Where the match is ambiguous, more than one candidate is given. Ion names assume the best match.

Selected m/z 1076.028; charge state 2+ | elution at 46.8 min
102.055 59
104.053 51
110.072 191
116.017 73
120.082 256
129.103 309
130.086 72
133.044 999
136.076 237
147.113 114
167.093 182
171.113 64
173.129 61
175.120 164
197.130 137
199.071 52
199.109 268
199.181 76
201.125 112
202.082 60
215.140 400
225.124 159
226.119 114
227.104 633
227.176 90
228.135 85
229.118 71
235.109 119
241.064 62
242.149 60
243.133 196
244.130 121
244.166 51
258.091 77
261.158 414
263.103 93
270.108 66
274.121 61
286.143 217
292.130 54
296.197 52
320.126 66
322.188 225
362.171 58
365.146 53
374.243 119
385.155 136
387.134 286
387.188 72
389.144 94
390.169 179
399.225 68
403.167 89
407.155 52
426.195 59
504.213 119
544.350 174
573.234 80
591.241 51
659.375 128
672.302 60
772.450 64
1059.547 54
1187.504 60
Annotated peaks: [(102.06, "a1"), (129.10, "y1-H2O"), (130.09, "y1-NH3"), (133.04, "immonium C(cam)"), (136.08, "immonium Y"), (147.11, "y1"), (215.14, "a2"), (225.12, "b2-H2O"), (243.13, "b2"), (244.13, "y2-NH3"), (261.16, "y2"), (286.14, "IDG internal"), (365.15, "YNS internal"), (374.24, "y3"), (385.16, "b3-H2O"), (387.13, "C[Carbamidomethyl]PE internal"), (387.19, "VESA internal"), (390.17, "PEY internal"), (399.23, "IDGL internal"), (403.17, "b3"), (407.16, "EYN internal"), (504.21, "PEYN internal"), (544.35, "y5"), (591.24, "PEYNS internal"), (659.38, "y6"), (772.45, "y7")]
Best hit: ELC[Carbamidomethyl]PEYNSVESAIDGLINK, probability 99%
Modified residues: carbamidomethylation on C3 | Calculated mass: 2150.0202 Da | Explained intensity: 54% | Bond coverage: 8 of 18

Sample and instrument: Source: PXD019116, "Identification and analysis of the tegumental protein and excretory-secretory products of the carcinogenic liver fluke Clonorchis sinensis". The study covers Rattus norvegicus and Clonorchis sinensis. Experimental condition: time: adult stage. Digested with trypsin. Tandem mass spectra were obtained on LTQ Orbitrap Elite.